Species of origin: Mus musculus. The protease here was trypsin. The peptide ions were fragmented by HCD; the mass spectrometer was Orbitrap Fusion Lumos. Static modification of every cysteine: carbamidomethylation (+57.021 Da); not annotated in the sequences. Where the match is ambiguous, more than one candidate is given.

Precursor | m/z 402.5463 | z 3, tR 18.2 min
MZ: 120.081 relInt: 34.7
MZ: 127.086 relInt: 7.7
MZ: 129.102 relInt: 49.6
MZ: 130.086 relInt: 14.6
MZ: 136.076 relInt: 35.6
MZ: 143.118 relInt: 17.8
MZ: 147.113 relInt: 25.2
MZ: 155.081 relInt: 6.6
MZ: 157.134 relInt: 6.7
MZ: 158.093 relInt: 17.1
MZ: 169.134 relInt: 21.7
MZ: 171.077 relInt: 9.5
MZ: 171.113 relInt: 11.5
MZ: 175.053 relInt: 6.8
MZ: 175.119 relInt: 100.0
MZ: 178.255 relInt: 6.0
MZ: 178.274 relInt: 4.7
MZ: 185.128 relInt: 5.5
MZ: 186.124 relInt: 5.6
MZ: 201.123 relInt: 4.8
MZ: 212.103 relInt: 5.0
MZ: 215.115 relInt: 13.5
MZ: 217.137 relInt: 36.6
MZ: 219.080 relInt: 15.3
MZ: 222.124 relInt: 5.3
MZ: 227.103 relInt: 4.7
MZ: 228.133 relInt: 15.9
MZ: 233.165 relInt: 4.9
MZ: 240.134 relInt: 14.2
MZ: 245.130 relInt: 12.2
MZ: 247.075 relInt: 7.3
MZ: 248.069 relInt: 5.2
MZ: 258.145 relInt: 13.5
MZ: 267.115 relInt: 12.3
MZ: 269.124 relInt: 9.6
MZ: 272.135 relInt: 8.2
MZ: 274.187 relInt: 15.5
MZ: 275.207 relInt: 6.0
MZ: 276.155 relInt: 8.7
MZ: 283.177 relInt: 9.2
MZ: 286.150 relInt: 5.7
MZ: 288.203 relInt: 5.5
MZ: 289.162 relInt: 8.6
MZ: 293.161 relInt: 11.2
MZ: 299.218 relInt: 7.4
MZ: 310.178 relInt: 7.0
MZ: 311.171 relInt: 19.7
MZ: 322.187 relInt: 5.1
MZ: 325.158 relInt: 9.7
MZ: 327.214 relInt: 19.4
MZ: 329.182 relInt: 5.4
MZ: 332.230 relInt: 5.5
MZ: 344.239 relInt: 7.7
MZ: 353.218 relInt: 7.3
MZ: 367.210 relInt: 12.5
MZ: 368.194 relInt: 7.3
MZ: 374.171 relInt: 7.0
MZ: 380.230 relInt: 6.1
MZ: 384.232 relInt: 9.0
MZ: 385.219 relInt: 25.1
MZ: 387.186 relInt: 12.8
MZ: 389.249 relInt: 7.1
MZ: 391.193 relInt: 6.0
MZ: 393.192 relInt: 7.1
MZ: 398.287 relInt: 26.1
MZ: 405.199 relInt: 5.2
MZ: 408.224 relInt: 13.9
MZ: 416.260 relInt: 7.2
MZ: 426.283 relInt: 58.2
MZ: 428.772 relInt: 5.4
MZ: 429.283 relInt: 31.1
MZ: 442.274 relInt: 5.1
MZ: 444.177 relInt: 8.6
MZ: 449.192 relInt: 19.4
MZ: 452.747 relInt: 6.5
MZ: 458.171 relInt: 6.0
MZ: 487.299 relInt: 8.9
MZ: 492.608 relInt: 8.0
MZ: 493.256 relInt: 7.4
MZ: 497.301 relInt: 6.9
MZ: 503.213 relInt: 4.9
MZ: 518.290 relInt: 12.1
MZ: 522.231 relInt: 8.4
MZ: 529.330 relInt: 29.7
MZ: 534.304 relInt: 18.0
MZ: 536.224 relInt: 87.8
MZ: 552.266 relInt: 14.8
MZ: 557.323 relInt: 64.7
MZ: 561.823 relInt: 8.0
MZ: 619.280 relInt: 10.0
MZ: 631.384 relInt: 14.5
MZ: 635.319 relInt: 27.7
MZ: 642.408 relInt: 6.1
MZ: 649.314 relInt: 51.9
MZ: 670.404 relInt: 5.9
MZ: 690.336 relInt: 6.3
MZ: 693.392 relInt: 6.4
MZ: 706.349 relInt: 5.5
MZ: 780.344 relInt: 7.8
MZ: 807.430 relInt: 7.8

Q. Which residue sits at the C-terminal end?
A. Residue: arginine (R).

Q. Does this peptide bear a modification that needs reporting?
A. None.

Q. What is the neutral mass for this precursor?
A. Applying (m/z − 1.00728) × 3 yields 1204.617 Da.

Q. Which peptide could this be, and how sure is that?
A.
1. RAVVMISCNR - 0.99

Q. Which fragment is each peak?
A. 175.119 y1, 289.162 y2, 449.192 y3, 536.224 y4, 649.314 y5, 325.158 y5++, 780.344 y6, 327.214 b3, 426.283 b4, 557.323 b5, 670.404 b6, 158.093 y1-NH3, 272.135 y2-NH3, 299.218 a3, 398.287 a4, 529.330 a5, 642.408 a6

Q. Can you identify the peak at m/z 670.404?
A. You are looking at b6 at m/z 670.404, which corresponds to the first 6 residues (RAVVMI), charge 1+.

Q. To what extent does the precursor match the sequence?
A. Compared with the calculated m/z (402.5462), the error amounts to +0.2 ppm.

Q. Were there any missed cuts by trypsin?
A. Count: 1. Location: after R1.